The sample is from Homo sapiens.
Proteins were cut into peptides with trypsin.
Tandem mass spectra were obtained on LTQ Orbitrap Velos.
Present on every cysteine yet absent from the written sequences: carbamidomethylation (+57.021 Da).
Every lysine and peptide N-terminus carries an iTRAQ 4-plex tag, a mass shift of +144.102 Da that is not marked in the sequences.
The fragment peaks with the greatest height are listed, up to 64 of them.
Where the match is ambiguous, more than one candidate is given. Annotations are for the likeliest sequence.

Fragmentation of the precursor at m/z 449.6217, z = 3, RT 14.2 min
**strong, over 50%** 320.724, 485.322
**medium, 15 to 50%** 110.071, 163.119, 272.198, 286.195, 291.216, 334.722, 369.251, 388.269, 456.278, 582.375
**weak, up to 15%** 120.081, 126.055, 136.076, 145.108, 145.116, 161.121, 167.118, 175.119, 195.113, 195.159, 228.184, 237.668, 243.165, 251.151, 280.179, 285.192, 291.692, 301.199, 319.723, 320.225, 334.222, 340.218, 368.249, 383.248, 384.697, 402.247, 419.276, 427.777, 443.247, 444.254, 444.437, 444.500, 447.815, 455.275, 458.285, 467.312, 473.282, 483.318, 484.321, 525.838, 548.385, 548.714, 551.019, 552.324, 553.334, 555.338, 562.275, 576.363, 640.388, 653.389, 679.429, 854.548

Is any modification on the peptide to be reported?
No modifications to list.

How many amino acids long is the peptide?
Number of residues: 9.

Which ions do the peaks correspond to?
291.216: y1, 388.269: y2, 485.322: y3, 243.165: y3²⁺, 582.375: y4, 291.692: y4²⁺, 679.429: y5, 340.218: y5²⁺, 237.668: b2²⁺, 286.195: b3²⁺, 334.722: b4²⁺, 383.248: b5²⁺, 467.312: y3-H2O

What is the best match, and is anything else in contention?
KGPPPPPPK [0.99]